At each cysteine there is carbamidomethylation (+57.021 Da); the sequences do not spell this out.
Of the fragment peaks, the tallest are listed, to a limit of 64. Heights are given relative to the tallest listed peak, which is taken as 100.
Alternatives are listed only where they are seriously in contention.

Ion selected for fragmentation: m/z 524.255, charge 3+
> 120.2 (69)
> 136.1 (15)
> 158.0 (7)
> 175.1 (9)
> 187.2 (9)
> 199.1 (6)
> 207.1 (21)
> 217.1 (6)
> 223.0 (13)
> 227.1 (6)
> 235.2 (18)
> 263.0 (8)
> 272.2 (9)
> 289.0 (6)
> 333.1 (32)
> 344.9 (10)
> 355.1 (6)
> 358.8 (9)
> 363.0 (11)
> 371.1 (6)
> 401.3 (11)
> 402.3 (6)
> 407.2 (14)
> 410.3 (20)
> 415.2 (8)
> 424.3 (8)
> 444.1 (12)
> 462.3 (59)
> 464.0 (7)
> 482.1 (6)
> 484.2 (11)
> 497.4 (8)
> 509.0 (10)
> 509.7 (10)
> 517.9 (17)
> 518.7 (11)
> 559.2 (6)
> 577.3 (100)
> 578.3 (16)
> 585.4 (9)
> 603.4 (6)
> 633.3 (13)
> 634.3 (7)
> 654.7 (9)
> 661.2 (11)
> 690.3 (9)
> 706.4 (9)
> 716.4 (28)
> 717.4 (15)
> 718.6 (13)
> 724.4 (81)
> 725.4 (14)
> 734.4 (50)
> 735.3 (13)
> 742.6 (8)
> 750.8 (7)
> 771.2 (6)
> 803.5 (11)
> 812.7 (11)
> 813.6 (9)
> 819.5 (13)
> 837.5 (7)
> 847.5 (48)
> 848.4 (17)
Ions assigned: {"y1": 175.1, "y3": 333.1, "y4": 462.3, "y5": 577.3, "y6": 724.4, "y6^2": 363.0, "y7": 837.5, "y12^2": 742.6, "b3": 407.2, "b5": 633.3, "b6": 734.4, "b7": 847.5, "b7^2": 424.3, "y5-H2O": 559.2, "b6-H2O": 716.4, "b6-H2O^2": 358.8, "y11^2 or b11-H2O^2": 661.2, "y6-H2O or a6": 706.4, "imm F": 120.2, "imm Y": 136.1, "y5 M+1": 578.3, "b5 M+1": 634.3, "b6-H2O M+1": 717.4, "y6 M+1": 725.4, "b6 M+1": 735.3, "b7 M+1": 848.4}
Potential peptides:
1) SYRPETLFDETGR - 0.99
Chemical formula: C68H103N19O24
Matched intensity: 64%
Bond coverage: 9 of 12
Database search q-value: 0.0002
Observed mass: 1569.743 Da
Order not fixed by the main ion series: Y2-R3, P4-E5, T11-G12

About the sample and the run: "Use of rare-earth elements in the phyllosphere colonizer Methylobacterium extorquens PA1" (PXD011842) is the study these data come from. The specimen is from Methylorubrum extorquens PA1. Conditions of this sample: strain: PA1; material: bacterial cells. The proteins were cleaved with trypsin. Recorded with HCD fragmentation (instrument: Orbitrap Fusion). Fragments were measured at unit resolution, so match them within 0.5 m/z.